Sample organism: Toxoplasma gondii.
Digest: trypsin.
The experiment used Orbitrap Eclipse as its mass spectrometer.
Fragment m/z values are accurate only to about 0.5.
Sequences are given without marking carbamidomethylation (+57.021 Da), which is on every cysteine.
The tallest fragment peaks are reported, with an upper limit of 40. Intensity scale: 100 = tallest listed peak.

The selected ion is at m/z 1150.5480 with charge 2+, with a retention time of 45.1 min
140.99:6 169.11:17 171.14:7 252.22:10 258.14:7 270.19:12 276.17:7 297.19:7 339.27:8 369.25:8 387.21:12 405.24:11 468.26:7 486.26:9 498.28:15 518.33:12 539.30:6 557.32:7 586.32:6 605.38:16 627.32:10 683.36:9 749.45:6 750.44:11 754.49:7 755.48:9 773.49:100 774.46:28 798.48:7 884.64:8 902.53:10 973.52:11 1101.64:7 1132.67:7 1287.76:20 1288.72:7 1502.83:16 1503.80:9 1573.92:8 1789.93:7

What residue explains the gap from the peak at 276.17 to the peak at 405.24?
Observed difference: 129.07. Matching residue: glutamate (E). Residue mass: 129.04.

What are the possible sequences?
LGAPATSEAGSAGEQAEPASLEEK
Match confidence: 99%

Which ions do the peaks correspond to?
y2 at 276.17, y3 at 405.24, y4 at 518.33, y5 at 605.38, y7 at 773.49, y8 at 902.53, y9 at 973.52, y10 at 1101.64, y12 at 1287.76, y15 at 1502.83, y16 at 1573.92, y18 at 1789.93, b2 at 171.14, b4 at 339.27, b9 at 798.48, y2-H2O at 258.14, y3-H2O at 387.21, y7-H2O at 755.48, y8-H2O at 884.64, y7 13C at 774.46, y12 13C at 1288.72, y15 13C at 1503.80

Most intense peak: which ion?
It is y7 at m/z 773.49: the last 7 residues (PASLEEK), charge 1+.

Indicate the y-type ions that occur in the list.
y2, y3, y4, y5, y7, y8, y9, y10, y12, y15, y16 and y18.